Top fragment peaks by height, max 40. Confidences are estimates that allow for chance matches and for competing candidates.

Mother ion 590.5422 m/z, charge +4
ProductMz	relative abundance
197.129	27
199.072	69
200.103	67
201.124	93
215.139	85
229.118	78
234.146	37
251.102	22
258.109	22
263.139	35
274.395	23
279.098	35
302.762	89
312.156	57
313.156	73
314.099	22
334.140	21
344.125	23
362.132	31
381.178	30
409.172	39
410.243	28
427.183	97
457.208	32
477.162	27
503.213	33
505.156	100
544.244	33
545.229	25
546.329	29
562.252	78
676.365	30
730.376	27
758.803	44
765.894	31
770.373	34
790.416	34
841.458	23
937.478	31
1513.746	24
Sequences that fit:
1. AQQELEEAEERADLAEQAISK isolated at M+1 | 90%
PTMs: none
Elemental formula: C97H160N28O40
Backbone bonds with an ion: 6 of 20
Neutral mass: 2358.140 Da (M+1 peak)
Identified fragments: 234.146 (y2+); 546.329 (y5+); 730.376 (y13++); 765.894 (y14++); 200.103 (b2+); 457.208 (b4+); 201.124 (y4-NH3++); 1513.746 (y14-NH3+)

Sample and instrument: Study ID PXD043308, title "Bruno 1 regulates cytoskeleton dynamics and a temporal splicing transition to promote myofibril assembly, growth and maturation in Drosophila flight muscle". The sample was obtained from Drosophila melanogaster. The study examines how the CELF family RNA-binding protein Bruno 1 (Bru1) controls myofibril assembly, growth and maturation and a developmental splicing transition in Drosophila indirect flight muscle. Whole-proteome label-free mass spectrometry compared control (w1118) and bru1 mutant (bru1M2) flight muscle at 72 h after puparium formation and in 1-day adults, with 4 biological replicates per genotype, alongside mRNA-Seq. Experimental condition: material: flight muscle. Cleavage enzyme: trypsin. The instrument was Q Exactive HF, and the fragmentation method was HCD.